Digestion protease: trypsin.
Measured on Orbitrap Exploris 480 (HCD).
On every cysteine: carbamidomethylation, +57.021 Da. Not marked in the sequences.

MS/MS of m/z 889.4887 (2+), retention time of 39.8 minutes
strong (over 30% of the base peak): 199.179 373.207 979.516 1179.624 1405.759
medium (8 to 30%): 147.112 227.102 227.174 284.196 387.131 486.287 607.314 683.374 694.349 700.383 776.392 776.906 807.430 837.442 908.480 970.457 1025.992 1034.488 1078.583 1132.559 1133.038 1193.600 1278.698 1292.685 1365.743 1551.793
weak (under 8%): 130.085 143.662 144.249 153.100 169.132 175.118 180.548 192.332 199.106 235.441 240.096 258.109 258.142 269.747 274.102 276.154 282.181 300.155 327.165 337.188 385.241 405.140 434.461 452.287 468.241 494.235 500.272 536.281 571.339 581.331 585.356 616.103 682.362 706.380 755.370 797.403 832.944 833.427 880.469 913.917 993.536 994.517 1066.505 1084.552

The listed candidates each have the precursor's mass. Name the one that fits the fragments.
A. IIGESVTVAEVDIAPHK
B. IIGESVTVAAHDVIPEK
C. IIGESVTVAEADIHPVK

Answer: B
Matched fragment ions of the b and y series: 15 for A, 23 for B and 15 for C.

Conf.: high, 99%
Fragment matches: 147.112 is y1, 276.154 is y2, 373.207 is y3, 486.287 is y4, 585.356 is y5, 837.442 is y7, 908.480 is y8, 979.516 is y9, 1179.624 is y11, 1278.698 is y12, 1365.743 is y13, 683.374 is y13++, 1551.793 is y15, 776.392 is y15++, 832.944 is y16++, 227.174 is b2, 284.196 is b3, 500.272 is b5, 700.383 is b7, 1078.583 is b11, 1193.600 is b12, 1292.685 is b13, 1405.759 is b14, 130.085 is y1-NH3, 258.142 is y2-H2O, 581.331 is b6-H2O, 807.430 is b16-H2O++, 199.179 is a2, 880.469 is parent-H2O++, 199.106 is internal-PE-CO, 227.102 is internal-PE, 274.102 is internal-GES, 300.155 is internal-IGE